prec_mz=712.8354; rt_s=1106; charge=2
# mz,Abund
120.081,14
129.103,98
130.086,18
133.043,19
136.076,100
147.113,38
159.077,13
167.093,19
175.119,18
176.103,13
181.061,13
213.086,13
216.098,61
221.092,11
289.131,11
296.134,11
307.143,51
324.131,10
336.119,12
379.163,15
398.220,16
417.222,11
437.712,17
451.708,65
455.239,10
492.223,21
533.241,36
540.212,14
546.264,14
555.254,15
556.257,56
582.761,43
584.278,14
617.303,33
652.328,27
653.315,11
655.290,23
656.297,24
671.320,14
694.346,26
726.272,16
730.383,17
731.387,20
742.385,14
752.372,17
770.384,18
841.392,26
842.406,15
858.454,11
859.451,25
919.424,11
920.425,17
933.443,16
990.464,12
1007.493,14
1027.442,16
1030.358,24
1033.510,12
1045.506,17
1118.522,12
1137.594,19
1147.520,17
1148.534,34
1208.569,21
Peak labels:
| m/z | ion |
|---|---|
| 147.113 | y1 +K |
| 307.143 | y2 +C[Carbamidomethyl] |
| 492.223 | y4 +GQ |
| 655.290 | y5 +Y |
| 841.392 | y7 +SV |
| 1027.442 | y8 +E[Carbamidomethyl] |
| 582.761 | y9²⁺ +H |
| 656.297 | y10²⁺ +F |
| 398.220 | b3 +IFH |
| 584.278 | b4 +E[Carbamidomethyl] |
| 671.320 | b5 +S |
| 770.384 | b6 +V |
| 933.443 | b7 +Y |
| 990.464 | b8 +G |
| 1118.522 | b9 +Q |
| 129.103 | y1-H2O |
| 130.086 | y1-NH3 |
| 289.131 | y2-H2O |
| 653.315 | b5-H2O |
| 752.372 | b6-H2O |
| 742.385 | a6 |
| 120.081 | imm(F) |
| 133.043 | imm(C(cam)) |
| 136.076 | imm(Y) |
First choice: IFHE[Carbamidomethyl]SVYGQC[Carbamidomethyl]K
Reliability: 0.65
Runners-up: IFH[Carbamidomethyl]ESVYGQC[Carbamidomethyl]K 0.10
Positional isomers that this scan does not fully resolve.

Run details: Cleavage enzyme: trypsin. Spectra from Q Exactive HF, fragmentation method HCD.